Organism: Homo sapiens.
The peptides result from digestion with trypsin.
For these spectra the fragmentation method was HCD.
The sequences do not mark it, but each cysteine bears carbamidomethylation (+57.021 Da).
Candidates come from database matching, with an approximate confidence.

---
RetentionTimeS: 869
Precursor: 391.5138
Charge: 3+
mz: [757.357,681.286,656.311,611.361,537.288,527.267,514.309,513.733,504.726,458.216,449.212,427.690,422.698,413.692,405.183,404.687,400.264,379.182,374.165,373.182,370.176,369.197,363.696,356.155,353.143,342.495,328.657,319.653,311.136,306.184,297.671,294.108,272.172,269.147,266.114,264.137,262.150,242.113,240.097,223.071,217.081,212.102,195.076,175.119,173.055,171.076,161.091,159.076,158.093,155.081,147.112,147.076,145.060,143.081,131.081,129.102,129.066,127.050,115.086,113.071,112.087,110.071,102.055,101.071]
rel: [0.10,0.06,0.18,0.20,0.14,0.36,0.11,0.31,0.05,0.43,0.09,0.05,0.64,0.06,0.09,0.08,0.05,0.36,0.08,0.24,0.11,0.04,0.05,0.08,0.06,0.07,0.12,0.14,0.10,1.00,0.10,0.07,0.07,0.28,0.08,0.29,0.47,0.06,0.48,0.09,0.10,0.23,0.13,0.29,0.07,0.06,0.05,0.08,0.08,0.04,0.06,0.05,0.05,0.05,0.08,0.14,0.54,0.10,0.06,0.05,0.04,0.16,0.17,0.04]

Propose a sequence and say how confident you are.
{"EQASTEHQSR": 0.99}

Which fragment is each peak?
101.071 [imm. Q], 102.055 [a1+], 110.071 [imm. H], 112.087 [imm. R-NH3], 131.081 [internal AS-CO], 158.093 [y1-NH3+], 159.076 [internal AS], 175.119 [y1+], 240.097 [b2-H2O+], 262.150 [y2+], 264.137 [y4++], 311.136 [b3-H2O+], 319.653 [y5-H2O++], 328.657 [y5++], 370.176 [y6-H2O++], 373.182 [y3-NH3+], 379.182 [y6++], 413.692 [y7-H2O++], 422.698 [y7++], 449.212 [y8-H2O++], 458.216 [y8++], 513.733 [y9-NH3++], 527.267 [y4+], 656.311 [y5+], 757.357 [y6+]

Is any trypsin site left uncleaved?
No missed cleavages.

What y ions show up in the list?
y1, y2, y4, y5, y6, y7 and y8.

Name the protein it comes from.
Golgin subfamily B member 1 (GOLGB1, Q14789), residues 638 to 647.

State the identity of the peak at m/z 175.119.
m/z 175.119 is assigned as y1+, that is, the last residue (R), charge 1+.